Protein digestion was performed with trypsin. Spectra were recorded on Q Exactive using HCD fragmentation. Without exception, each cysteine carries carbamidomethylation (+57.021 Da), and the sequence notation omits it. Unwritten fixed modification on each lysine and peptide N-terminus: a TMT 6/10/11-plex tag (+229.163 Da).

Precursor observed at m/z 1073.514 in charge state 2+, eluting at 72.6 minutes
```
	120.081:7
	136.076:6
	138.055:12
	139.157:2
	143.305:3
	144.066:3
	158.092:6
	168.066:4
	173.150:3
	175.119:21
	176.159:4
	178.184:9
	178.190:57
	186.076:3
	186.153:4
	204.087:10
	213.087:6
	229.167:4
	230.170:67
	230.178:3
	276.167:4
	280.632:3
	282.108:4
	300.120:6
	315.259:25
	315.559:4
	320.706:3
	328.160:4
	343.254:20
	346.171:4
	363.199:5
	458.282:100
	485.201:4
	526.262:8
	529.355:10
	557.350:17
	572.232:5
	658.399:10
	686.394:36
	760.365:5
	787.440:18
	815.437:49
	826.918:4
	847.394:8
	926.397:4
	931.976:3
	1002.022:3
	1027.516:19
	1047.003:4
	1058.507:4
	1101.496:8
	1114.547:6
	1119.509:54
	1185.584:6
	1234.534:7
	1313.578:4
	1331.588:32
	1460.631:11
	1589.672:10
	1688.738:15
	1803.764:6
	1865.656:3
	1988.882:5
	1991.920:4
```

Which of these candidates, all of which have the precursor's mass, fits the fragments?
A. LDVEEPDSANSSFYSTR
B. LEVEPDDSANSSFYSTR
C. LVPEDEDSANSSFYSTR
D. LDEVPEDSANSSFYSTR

LDVEEPDSANSSFYSTR (A). Matched b and y ions: 21 for A, 13 for B, 13 for C and 17 for D.

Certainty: 0.99
Assigned peaks: 120.081 Imm-F, 136.076 Imm-Y, 158.092 y1-NH3, 175.119 y1, 213.087 int(PD), 230.170 tag ion, 276.167 y2, 282.108 int(PDS-H2O), 300.120 int(PDS), 315.259 a1, 343.254 b1, 346.171 y3-NH3, 363.199 y3, 458.282 b2, 485.201 int(SSFY), 526.262 y4, 529.355 a3, 557.350 b3, 572.232 int(PDSANS), 658.399 a4, 686.394 b4, 760.365 y6, 787.440 a5, 815.437 b5, 847.394 y7, 1027.516 b7, 1101.496 y10-H2O, 1114.547 b8, 1119.509 y10, 1185.584 b9, 1234.534 y11, 1313.578 y12-H2O, 1331.588 y12, 1460.631 y13, 1589.672 y14, 1688.738 y15, 1803.764 y16